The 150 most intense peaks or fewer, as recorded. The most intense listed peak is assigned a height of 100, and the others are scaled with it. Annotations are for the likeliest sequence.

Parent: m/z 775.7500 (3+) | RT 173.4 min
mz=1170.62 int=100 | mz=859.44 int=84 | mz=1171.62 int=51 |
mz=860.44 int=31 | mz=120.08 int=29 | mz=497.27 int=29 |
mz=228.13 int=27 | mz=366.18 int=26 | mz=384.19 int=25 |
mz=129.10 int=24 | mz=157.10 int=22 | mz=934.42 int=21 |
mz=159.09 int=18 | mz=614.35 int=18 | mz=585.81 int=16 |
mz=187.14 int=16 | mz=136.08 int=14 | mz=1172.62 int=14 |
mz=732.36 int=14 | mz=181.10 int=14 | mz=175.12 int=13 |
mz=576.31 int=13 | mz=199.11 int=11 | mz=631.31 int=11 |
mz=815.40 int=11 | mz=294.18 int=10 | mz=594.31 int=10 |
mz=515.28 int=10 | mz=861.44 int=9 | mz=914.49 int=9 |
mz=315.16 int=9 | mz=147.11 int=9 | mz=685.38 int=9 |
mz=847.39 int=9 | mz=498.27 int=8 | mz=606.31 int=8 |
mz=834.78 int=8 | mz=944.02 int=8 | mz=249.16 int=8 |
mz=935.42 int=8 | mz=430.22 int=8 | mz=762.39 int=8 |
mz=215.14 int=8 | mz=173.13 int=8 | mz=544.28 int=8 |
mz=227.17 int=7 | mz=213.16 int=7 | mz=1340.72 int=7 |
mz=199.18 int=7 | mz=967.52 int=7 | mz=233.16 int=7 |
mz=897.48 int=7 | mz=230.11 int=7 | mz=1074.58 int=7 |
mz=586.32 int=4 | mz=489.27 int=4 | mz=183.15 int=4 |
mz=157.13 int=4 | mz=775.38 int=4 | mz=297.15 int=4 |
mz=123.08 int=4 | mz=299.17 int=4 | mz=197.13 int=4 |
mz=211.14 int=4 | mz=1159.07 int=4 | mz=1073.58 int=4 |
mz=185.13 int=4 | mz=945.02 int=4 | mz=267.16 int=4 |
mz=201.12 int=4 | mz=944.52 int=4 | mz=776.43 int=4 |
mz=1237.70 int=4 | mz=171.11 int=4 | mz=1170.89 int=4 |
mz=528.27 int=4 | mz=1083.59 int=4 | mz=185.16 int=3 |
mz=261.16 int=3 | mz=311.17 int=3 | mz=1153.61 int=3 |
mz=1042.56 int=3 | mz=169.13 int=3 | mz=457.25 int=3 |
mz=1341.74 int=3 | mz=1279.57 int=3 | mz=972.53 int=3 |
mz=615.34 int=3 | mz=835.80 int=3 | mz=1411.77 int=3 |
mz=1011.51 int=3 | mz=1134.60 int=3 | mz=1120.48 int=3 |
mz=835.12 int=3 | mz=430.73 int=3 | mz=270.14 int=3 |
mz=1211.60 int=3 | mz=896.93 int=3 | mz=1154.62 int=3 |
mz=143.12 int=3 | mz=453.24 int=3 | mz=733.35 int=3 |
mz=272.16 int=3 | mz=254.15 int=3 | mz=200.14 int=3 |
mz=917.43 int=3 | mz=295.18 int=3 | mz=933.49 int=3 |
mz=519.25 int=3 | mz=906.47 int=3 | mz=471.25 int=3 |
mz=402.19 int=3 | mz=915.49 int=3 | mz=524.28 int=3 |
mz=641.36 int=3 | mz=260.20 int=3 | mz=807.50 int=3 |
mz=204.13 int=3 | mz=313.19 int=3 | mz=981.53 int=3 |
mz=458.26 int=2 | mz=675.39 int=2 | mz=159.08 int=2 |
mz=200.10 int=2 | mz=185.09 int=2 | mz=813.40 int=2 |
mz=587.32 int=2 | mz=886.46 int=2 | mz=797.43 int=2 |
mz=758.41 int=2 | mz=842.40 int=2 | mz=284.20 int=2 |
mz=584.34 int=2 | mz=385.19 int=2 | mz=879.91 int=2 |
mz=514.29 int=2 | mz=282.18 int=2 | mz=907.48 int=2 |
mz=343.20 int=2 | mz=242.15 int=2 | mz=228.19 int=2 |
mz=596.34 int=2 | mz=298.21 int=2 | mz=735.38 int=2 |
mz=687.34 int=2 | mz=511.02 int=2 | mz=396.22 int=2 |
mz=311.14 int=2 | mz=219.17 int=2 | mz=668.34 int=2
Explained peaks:
175.12	y1
489.27	y5
576.31	y6
762.39	y7
859.44	y8
430.22	y8++
972.53	y9
1073.58	y10
1170.62	y11
585.81	y11++
1340.72	y13
1411.77	y14
157.10	b1
228.13	b2
315.16	b3
402.19	b4
515.28	b5
614.35	b6
685.38	b7
914.49	b9
842.40	y8-NH3
297.15	b3-H2O
384.19	b4-H2O
497.27	b5-H2O
596.34	b6-H2O
967.52	b10-H2O
129.10	a1
200.14	a2
143.12	int(VA-CO)
171.11	int(VA)
173.13	int(SI-CO)
181.10	int(PT-H2O)
183.15	int(IP-CO)
185.16	int(IV-CO)
187.14	int(TL-CO)
197.13	int(TL-H2O)
199.11	int(PT)
200.10	int(AQ)
201.12	int(SI)
211.14	int(IP)
213.16	int(IV)
215.14	int(TL)
230.11	int(QT)
242.15	int(AGI)
284.20	int(IVA)
299.17	int(VAQ)
159.09	immonium W
385.19	b4-H2O isotope
430.73	y8++ isotope
498.27	b5-H2O isotope
586.32	y11++ isotope
860.44	y8 isotope
861.44	y8 2nd isotope
915.49	b9 isotope
1171.62	y11 isotope
1172.62	y11 2nd isotope
Leading candidate: (carb)-IASSIVAQTAGIPTLPWSGSGLR (prob. 0.99)
PTMs: carbamylation on the N-terminus; Chemical formula: C103H169N29O32; Monoisotopic mass: 2324.2488 Da; Precursor mass error: -8.9 ppm; Explained intensity: 61%; Backbone bonds with an ion: 17 of 22; Protein match: Acetyl-CoA carboxylase 1 (ACACA, Q13085); Protein positions: 244-266; Protein's organism: Homo sapiens

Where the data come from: The biological material was derived from Homo sapiens. The sample: run type: fraction series; strain: HEK293; material: cells; dose: 1 mg peptide; fraction: 03. Protein cleavage by trypsin. Fragmented by HCD.